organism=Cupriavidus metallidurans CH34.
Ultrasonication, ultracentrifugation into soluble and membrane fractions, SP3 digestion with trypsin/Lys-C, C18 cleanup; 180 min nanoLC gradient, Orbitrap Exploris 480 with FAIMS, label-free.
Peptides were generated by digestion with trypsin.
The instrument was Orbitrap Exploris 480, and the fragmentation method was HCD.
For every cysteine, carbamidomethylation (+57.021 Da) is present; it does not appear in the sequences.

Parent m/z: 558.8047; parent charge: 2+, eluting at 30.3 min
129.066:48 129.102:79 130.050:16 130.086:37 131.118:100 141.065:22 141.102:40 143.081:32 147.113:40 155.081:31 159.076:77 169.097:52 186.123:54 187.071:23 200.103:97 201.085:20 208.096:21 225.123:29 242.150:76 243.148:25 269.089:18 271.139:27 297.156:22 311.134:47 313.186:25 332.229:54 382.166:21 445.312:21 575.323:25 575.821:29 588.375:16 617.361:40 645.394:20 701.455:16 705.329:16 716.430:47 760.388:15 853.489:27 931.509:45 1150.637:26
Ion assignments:
y1-H2O: 129.10
y1-NH3: 130.09
y1: 147.11
y7: 617.36
y8: 716.43
y11: 931.51
Leading candidate: GGAGGTVGASIAAK
Certainty: 90%
Mods: none
Monoisotopic mass: 1115.5935 Da
Precursor mass error: +1.2 ppm
Cleavages seen: 4 of 13
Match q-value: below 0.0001
Protein: Extra-cytoplasmic Solute Receptor (bug, Q1LJK7)
Position in protein: 81-94
Taxon: Cupriavidus metallidurans
Observed mass: 1115.595 Da
Residues whose order the peaks leave open: G1-A3, G4-T6, G8-A13